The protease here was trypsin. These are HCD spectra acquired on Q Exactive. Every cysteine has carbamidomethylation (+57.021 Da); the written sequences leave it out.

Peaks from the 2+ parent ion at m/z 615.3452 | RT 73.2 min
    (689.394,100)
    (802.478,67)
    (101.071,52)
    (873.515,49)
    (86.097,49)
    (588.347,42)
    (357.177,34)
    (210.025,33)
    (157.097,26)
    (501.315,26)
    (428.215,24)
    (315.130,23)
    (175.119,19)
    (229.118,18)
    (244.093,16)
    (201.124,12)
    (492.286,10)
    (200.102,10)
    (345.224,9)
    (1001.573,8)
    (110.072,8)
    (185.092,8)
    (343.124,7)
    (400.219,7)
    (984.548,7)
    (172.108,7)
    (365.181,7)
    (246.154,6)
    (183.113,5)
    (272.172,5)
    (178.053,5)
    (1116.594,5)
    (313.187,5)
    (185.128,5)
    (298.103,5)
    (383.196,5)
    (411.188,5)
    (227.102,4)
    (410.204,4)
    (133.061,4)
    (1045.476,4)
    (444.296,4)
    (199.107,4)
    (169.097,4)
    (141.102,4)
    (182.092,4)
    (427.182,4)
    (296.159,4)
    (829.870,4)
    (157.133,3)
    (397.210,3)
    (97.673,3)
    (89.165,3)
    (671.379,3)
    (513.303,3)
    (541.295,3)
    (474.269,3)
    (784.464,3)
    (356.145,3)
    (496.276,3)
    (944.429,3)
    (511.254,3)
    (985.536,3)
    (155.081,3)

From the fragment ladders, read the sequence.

The precursor m/z of 615.3452 at charge 2+ translates to a neutral mass of 1228.676 Da.

y ions read from the C-terminal end; the starting point is water plus a proton (19.018):
y1 175.119: +156.101 = R
y2 246.154: +71.035 = A
y3 345.224: +99.070 = V
y4 444.296: +99.072 = V
y5 501.315: +57.019 = G
y6 588.347: +87.032 = S
y7 689.394: +101.047 = T
y8 802.478: +113.084 = L/I
y9 873.515: +71.037 = A
y10 1001.573: +128.058 = Q
y11 1116.594: +115.021 = D
Remainder from the last y ion to MH+: 113.09 = L/I

We read the b series from the N-terminus, starting from a proton (1.007):
b2 229.118: +228.111 = possibly D + L/I, or E + V, or M + P
b3 357.177: +128.059 = Q
b4 428.215: +71.038 = A
b5 541.295: +113.080 = L/I

We match the spectrum to LDQALTSGVVAR, calculated mass 1228.678 Da. The ladders do not distinguish L from I.

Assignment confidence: confident
Fragment annotation: 86.097 imm(L/I), 101.071 imm(Q), 157.097 internal GV, 157.133 internal AL-CO, 172.108 internal QA-CO, 175.119 y1, 185.128 internal AL, 200.102 internal QA, 201.124 a2, 229.118 b2, 244.093 internal DQ, 246.154 y2, 313.187 internal QAL, 315.130 internal DQA, 345.224 y3, 357.177 b3, 400.219 a4, 410.204 b4-H2O, 411.188 b4-NH3, 428.215 b4, 444.296 y4, 492.286 y10-H2O²⁺, 501.315 y5, 513.303 a5, 541.295 b5, 588.347 y6, 671.379 y7-H2O, 689.394 y7, 784.464 y8-H2O, 802.478 y8, 873.515 y9, 1001.573 y10, 1116.594 y11